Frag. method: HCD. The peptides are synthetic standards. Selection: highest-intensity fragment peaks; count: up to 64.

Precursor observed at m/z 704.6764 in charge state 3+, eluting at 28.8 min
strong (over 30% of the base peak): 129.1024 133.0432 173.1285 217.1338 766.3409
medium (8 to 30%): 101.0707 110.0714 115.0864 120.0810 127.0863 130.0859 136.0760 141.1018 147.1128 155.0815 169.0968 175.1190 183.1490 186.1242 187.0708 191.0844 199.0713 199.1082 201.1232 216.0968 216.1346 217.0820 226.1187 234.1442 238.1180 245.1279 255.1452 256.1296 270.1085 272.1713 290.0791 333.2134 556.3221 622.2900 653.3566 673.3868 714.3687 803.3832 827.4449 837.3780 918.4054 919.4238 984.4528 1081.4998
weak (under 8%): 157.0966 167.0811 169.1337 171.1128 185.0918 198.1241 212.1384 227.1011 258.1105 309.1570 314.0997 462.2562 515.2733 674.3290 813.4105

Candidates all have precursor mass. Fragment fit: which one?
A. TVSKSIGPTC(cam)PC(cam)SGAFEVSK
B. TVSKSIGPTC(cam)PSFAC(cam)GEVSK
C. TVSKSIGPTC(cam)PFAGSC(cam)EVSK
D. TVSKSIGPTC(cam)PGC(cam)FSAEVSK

(C)
How many b and y ions match? 8 for A, 8 for B, 11 for C and 8 for D.

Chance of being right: 99%
Peak annotations:
- 173.1285: a2
- 129.1024: y1-H2O
- 133.0432: C(cam) immonium
- 766.3409: y7
- 201.1232: b2
- 120.0810: F immonium
- 837.3780: y8
- 234.1442: y2
- 216.1346: y2-H2O
- 1081.4998: y10
- 147.1128: y1
- 622.2900: y5
- 238.1180: int(GPT-H2O)
- 984.4528: y9
- 130.0859: y1-NH3
- 673.3868: b7
- 256.1296: int(GPT)
- 333.2134: y3
- 216.0968: int(AGS)
- 462.2562: y4